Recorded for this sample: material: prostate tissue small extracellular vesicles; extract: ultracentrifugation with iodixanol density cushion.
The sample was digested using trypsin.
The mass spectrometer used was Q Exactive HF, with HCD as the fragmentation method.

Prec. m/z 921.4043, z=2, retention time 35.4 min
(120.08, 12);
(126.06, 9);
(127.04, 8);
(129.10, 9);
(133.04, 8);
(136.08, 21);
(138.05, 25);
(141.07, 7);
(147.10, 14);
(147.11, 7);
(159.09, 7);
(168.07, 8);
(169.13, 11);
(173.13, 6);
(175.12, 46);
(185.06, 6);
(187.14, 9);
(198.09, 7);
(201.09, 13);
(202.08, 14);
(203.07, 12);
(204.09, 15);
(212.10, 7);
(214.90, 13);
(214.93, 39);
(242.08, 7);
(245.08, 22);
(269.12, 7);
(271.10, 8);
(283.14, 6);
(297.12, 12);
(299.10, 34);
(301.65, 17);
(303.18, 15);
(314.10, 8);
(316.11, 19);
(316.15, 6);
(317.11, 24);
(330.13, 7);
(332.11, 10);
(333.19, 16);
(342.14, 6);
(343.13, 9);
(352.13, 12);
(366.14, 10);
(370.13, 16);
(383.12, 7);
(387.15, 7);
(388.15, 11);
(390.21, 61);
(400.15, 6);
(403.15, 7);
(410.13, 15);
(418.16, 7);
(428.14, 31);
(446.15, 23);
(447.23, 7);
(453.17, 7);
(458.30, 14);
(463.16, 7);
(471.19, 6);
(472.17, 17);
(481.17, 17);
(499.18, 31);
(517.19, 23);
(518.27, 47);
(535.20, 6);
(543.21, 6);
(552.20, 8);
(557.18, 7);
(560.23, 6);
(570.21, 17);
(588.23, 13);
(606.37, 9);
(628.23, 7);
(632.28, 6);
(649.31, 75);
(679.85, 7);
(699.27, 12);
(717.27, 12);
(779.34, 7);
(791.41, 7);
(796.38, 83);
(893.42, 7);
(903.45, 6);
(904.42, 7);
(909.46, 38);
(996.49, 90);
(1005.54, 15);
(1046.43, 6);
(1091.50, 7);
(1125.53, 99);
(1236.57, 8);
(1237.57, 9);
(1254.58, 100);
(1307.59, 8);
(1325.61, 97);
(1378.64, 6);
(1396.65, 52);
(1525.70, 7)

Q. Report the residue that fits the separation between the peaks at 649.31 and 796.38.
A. They sit 147.07 apart, and that matches phenylalanine (F) (residue mass 147.07).

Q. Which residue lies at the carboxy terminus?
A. Arginine, symbol R.

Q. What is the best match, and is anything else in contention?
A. GGSDEAAEESLFMQSQR
Est. probability: 0.99
Also possible: n/a

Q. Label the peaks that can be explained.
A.
  175.12 y1
  303.18 y2
  390.21 y3
  518.27 y4
  649.31 y5
  796.38 y6
  909.46 y7
  996.49 y8
  1125.53 y9
  1254.58 y10
  1325.61 y11
  1396.65 y12
  1525.70 y13
  202.08 b3
  317.11 b4
  446.15 b5
  517.19 b6
  588.23 b7
  717.27 b8
  1046.43 b11
  632.28 y5-17
  779.34 y6-17
  1236.57 y10-18
  1307.59 y11-18
  1378.64 y12-18
  299.10 b4-18
  428.14 b5-18
  499.18 b6-18
  570.21 b7-18
  418.16 a5
  560.23 a7
  185.06 int SD-18
  201.09 int EA
  203.07 int SD
  245.08 int DE
  314.10 int SDE-18
  316.11 int DEA
  330.13 int AEE
  332.11 int SDE
  387.15 int DEAA
  403.15 int SDEA
  120.08 Imm-F
  1237.57 y10-18 isotope

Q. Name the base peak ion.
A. m/z 1254.58 is y10: the last 10 residues (EESLFMQSQR), charge 1+.

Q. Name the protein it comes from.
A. Svs2 protein (Semg1, Q3B802), residues 53 to 69 (other genes whose proteins hold it: 1).

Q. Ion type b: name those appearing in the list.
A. b3, b4, b5, b6, b7, b8 and b11.